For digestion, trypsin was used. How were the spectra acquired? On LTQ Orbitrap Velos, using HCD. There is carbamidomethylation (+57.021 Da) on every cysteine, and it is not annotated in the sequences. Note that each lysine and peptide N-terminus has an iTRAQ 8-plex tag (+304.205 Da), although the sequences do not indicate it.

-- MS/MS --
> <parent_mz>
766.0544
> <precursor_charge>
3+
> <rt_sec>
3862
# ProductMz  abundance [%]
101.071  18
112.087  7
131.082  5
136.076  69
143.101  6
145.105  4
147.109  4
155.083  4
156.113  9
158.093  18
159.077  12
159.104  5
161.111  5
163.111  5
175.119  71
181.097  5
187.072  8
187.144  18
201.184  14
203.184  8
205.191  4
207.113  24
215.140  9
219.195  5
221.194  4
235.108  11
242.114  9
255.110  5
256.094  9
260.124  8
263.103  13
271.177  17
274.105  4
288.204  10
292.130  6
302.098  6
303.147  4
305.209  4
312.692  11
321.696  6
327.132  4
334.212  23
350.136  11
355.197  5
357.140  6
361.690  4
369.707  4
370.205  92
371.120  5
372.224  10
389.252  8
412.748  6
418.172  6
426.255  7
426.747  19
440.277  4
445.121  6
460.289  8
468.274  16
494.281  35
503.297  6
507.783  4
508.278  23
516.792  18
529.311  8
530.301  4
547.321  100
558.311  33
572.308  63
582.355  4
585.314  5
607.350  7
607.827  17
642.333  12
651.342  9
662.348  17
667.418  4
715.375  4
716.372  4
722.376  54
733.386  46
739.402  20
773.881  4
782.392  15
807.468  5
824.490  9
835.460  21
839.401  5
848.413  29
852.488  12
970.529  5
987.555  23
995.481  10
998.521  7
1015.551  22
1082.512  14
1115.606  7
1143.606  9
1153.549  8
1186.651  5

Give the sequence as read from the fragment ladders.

Given a precursor m/z of 766.0544 and a charge of 3+, the neutral mass equals 2295.141 Da.

From the C-terminus, the y series, with water plus one proton (19.018) as its origin:
y1 175.119: +156.101 = R
y2 288.204: +113.085 = L/I
y3 389.252: +101.048 = T
y4 460.289: +71.037 = A
y5 547.321: +87.032 = S
y6 662.348: +115.027 = D
y7 733.386: +71.038 = A
y8 848.413: +115.027 = D
y9 995.481: +147.068 = F
y10 1082.512: +87.031 = S
y11 1153.549: +71.037 = A
Taking the last y ion from MH+ leaves 1142.60 = a stretch that the mass alone does not identify

The b series is read from the N-terminus and starts from a proton (1.007):
b1 468.274: +467.267 = Y with the terminal +304.21
b3 739.402: +271.128 = a gap (could be D + R, in either order)
b4 852.488: +113.086 = L/I
b5 1015.551: +163.063 = Y
b6 1143.606: +128.055 = Q

Combined: Y(271.128 Da)LYQASFDADSATLR. These steps give only the mass of each gap. L = Leu or Ile.

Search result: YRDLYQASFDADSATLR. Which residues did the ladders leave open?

271.128: RD, 271.128 by calculation
Calculated mass 2295.144 Da; observed 2295.141 Da.

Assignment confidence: very strong
Identified fragments: 101.071 is Imm-Q | 112.087 is Imm-R-NH3 | 131.082 is int. AS-CO | 136.076 is Imm-Y | 158.093 is y1-NH3 | 159.077 is int. AS | 175.119 is y1 | 187.072 is int. DA | 187.144 is int. TL-CO | 207.113 is int. SF-CO | 215.140 is int. TL | 235.108 is int. SF | 242.114 is int. SAT-H2O | 256.094 is int. ADS-H2O | 260.124 is int. SAT | 263.103 is int. FD | 271.177 is y2-NH3 | 274.105 is int. ADS | 288.204 is y2 | 292.130 is int. YQ | 302.098 is int. DAD | 305.209 is intact tag | 312.692 is b2 2+ | 350.136 is int. SFD | 361.690 is b3-NH3 2+ | 370.205 is b3 2+ | 372.224 is y3-NH3 | 389.252 is y3 | 426.747 is b4 2+ | 440.277 is a1 | 460.289 is y4 | 468.274 is b1 | 508.278 is b5 2+ | 529.311 is y5-H2O | 530.301 is y5-NH3 | 547.321 is y5 | 572.308 is b6 2+ | 607.350 is b2-NH3 | 607.827 is b7 2+ | 642.333 is b8-H2O 2+ | 651.342 is b8 2+ | 662.348 is y6 | 715.375 is y7-H2O | 722.376 is b3-NH3 | 733.386 is y7 | 739.402 is b3 | 773.881 is b10-NH3 2+ | 782.392 is b10 2+ | 824.490 is a4 | 835.460 is b4-NH3 | 848.413 is y8 | 852.488 is b4 | 987.555 is a5 | 995.481 is y9 | 998.521 is b5-NH3 | 1015.551 is b5 | 1082.512 is y10 | 1115.606 is a6 | 1143.606 is b6 | 1153.549 is y11